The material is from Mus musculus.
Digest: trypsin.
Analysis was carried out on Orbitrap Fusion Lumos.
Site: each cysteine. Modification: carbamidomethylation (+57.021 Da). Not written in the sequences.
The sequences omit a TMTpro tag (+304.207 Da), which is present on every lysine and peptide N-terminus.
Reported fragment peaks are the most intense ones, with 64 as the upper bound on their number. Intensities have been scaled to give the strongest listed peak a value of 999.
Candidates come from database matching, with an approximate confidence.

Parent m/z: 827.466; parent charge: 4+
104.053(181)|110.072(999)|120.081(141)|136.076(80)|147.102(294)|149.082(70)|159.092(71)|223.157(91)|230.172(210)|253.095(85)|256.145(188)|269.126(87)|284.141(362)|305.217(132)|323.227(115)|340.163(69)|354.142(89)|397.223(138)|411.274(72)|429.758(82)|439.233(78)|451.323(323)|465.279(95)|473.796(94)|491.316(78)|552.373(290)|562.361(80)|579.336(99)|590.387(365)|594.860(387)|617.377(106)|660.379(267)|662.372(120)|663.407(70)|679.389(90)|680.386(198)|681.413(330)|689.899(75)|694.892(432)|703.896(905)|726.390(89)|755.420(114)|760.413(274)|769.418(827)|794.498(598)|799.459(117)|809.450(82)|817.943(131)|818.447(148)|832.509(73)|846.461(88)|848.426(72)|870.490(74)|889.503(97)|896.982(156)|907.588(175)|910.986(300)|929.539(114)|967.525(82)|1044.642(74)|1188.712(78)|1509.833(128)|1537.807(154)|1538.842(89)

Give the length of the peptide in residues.
22 amino acid residues.

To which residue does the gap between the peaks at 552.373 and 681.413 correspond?
Gap of 129.040 observed, consistent with residue mass 129.043 for glutamate (E).

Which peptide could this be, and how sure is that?
RIQFPIEMSMPWILTDHILETK (confidence 0.99)

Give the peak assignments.
104.053 imm. M; 110.072 imm. H; 120.081 imm. F; 159.092 imm. W; 253.095 internal-DH; 256.145 internal-PW-CO; 284.141 internal-PW; 305.217 tag ion; 354.142 internal-TDH; 397.223 internal-PWI; 451.323 y_1; 465.279 b_5-NH3(2+); 473.796 b_5(2+); 552.373 y_2; 594.860 b_7(2+); 660.379 b_8(2+); 663.407 y_3-H2O; 681.413 y_3; 694.892 b_9-H2O(2+); 703.896 b_9(2+); 726.390 internal-PWILTD; 760.413 b_10-H2O(2+); 769.418 b_10(2+); 794.498 y_4; 817.943 b_11(2+); 818.447 b_11(2+) 13C; 832.509 b_4-NH3; 907.588 y_5; 910.986 b_12(2+); 967.525 b_13(2+); 1044.642 y_6; 1188.712 b_7

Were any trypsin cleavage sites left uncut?
Missed cleavages: 1; C-terminal to R1.

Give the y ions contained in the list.
y1, y2, y3, y4, y5 and y6.

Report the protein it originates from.
Cytoplasmic FMR1-interacting protein 1 (Cyfip1, Q7TMB8), residues 635 to 656; the same sequence is also encoded elsewhere (other genes: 1).